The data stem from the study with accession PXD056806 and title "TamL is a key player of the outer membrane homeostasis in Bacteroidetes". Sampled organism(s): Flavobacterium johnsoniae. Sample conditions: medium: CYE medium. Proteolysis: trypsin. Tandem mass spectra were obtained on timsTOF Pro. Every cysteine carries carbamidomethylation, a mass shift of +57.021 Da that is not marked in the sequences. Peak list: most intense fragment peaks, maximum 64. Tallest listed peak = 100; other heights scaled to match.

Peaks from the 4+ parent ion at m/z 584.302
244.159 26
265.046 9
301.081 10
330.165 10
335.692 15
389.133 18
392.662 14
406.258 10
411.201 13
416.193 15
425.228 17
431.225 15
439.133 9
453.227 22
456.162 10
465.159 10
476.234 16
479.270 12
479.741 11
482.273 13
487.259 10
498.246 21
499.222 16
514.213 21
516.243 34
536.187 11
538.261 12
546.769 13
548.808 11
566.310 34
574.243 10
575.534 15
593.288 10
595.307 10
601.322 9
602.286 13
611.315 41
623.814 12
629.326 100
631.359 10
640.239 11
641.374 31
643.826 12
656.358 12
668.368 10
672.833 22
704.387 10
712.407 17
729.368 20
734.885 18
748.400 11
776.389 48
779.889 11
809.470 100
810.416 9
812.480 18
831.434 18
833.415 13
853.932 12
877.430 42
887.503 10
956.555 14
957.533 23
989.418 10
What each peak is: b6 = 629.326 | y7 = 809.470 | b7 = 776.389 | b8 = 877.430 | b6-H2O = 611.315 | b5 = 516.243 | y5 = 641.374 | y12^2 = 672.833 | y13^2 = 729.368 | y6 = 712.407 | b5-NH3 = 499.222 | b4-H2O = 411.201 | b11-NH3^2 = 602.286 | y10-H2O^2 = 548.808 | y14^2 = 779.889 | b9-NH3^2 = 487.259 | int TID = 330.165
Best match: KGENSLFTIDDSAFPAHFLPK
Reliability: 0.90
Modified residues: none
Calculated mass: 2333.1692 Da
Explained intensity: 45%
Backbone bonds with an ion: 8 of 20
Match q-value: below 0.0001
Order taken from the database: K1-S5, D10-F14, H17-K21